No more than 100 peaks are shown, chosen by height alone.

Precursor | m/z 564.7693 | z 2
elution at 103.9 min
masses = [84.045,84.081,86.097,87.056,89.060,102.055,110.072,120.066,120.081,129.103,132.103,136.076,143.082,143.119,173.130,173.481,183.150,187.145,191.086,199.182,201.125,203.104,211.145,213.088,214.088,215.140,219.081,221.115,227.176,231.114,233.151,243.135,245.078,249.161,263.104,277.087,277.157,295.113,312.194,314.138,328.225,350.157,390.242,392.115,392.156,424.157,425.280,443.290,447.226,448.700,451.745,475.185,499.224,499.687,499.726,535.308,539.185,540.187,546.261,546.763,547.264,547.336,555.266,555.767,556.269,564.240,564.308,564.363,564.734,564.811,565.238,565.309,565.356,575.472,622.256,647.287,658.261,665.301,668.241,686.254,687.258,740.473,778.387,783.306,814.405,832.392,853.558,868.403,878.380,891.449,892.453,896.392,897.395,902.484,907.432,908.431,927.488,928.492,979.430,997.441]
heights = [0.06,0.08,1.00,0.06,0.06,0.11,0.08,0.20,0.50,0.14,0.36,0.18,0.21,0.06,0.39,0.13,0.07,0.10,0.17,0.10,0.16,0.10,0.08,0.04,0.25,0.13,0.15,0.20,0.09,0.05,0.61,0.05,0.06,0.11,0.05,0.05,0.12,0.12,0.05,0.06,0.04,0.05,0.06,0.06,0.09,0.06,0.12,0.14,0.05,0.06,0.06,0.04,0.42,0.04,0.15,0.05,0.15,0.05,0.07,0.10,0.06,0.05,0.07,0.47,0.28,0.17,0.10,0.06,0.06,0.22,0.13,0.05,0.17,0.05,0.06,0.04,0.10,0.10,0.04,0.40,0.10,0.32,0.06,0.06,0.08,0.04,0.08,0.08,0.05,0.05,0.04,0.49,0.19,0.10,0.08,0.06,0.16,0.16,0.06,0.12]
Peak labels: 132.10 [y1 +L]; 233.15 [y2 +T]; 443.29 [y4 +PL]; 295.11 [b2 +FM[+15.9949]]; 424.16 [b3 +E]; 539.19 [b4 +D]; 686.25 [b5 +F]; 783.31 [b6 +P]; 896.39 [b7 +L]; 997.44 [b8 +T]; 215.14 [y2-H2O]; 328.23 [y3-H2O]; 425.28 [y4-H2O]; 231.11 [b2-CH4SO]; 475.19 [b4-CH4SO]; 622.26 [b5-CH4SO]; 668.24 [b5-H2O]; 832.39 [b7-CH4SO]; 878.38 [b7-H2O]; 979.43 [b8-H2O]; 658.26 [a5]; 868.40 [a7]; 555.77 [p-H2O++]; 183.15 [int. PL-CO]; 211.15 [int. PL]; 245.08 [int. ED]; 263.10 [int. DF]; 277.09 [int. M[+15.9949]E]; 312.19 [int. PLT]; 392.12 [int. M[+15.9949]ED]; 84.05 [imm. E-H2O]; 86.10 [imm. L/I]; 102.06 [imm. E]; 120.08 [imm. F]; 540.19 [b4 M+1]; 556.27 [p-H2O++ M+1]; 687.26 [b5 M+1]; 897.40 [b7 M+1]
Interpretation: FM[+15.9949]EDFPLTL - 0.99
Modifications: oxidation on M2
Theoretical neutral mass: 1127.5209 Da
Bond coverage: 7 of 8
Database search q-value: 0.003
Order not shown by the fragments: F1-M2
Probable co-eluting peptide: SMADFLLETT (2+), giving 120.07 [y1]; 219.08 [b2]; 221.12 [y2]; 350.16 [y3]; 665.30 [b6]; 778.39 [b7]; 907.43 [b8]

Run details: The sample derives from Homo sapiens. HLA-I complexes from SK-N-MC/HLA-A*02:01 cells were immunoprecipitated (bb7.2 then w6/32) and acid-eluted. Peptides were fractionated on monolithic C18 RP-HPLC into pools, then analysed label-free on an Orbitrap Fusion. Conditions of this sample: run type: fraction series; strain: SK-N-MC expressing HLA-A*02:01; material: cells; health: Ewing sarcoma; treatment: interferon gamma; dose: 100 IU/mL; time: 24 h; extract: HLA class I peptides (bb7.2 immunoprecipitation); fraction: 1. The peptides were analyzed without enzymatic digestion. Mass spectrometer Orbitrap Fusion, fragmentation HCD.